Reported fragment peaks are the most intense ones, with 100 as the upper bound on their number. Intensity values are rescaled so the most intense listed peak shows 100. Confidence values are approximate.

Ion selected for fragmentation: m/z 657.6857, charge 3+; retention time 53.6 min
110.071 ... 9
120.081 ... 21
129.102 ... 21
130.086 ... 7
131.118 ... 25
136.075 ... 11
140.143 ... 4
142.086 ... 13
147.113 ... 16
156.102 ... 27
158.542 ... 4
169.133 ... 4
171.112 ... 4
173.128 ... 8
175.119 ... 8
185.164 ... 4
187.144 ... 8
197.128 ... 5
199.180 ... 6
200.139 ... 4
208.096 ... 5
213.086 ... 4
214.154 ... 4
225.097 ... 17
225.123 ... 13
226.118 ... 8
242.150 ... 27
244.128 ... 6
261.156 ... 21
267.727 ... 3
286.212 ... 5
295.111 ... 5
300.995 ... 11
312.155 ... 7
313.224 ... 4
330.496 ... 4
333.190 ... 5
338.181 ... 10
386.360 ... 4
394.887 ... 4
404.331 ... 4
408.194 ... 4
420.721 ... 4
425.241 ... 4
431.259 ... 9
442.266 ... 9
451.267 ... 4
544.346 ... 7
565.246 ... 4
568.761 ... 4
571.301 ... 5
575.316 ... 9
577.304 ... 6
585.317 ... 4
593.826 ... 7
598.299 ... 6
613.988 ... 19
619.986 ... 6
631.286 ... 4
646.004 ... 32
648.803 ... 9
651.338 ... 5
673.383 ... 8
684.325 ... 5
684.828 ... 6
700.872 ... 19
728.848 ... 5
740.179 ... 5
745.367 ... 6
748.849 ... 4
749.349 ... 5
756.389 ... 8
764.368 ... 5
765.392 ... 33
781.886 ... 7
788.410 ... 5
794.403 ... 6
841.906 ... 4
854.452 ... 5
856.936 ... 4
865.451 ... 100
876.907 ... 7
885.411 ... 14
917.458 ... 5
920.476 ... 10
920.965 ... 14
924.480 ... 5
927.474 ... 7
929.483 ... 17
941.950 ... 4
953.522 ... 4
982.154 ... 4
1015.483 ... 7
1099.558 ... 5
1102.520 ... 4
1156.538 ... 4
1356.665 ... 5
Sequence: LQK[Lactyl]EVDRLEDELGINK
Confidence: strong, 90%
Precursor error: +1.6 ppm; Backbone bonds with an ion: 13 of 15; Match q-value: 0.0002; Protein: Tropomyosin-1 (LOC113209557, A0A6J1SWT5); Neutral mass: 1970.035 Da
Peak annotations: 129.102 y1-H2O; 130.086 y1-NH3; 147.113 y1; 171.112 int LG; 214.154 a2; 225.123 b2-NH3; 242.150 b2; 244.128 y2-NH3; 261.156 y2; 425.241 b3-NH3; 431.259 y4; 442.266 b3; 544.346 y5; 577.304 y14+++; 585.317 y10-NH3++; 593.826 y10++; 619.986 y15+++; 651.338 y11++; 673.383 y6; 700.872 y12++; 756.389 y13-H2O++; 765.392 y13++; 788.410 y7; 856.936 y14-NH3++; 865.451 y14++; 917.458 y8; 920.476 y15-H2O++; 920.965 y15-NH3++; 924.480 b7-NH3; 929.483 y15++

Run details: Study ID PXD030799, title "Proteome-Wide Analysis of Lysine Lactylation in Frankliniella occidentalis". Species: Frankliniella sp. BIOUG14947-G11. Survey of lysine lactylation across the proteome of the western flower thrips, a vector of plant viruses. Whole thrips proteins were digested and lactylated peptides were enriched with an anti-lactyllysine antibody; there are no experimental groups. For digestion, trypsin was used. Spectra were acquired by HCD fragmentation; the instrument was Q Exactive HF.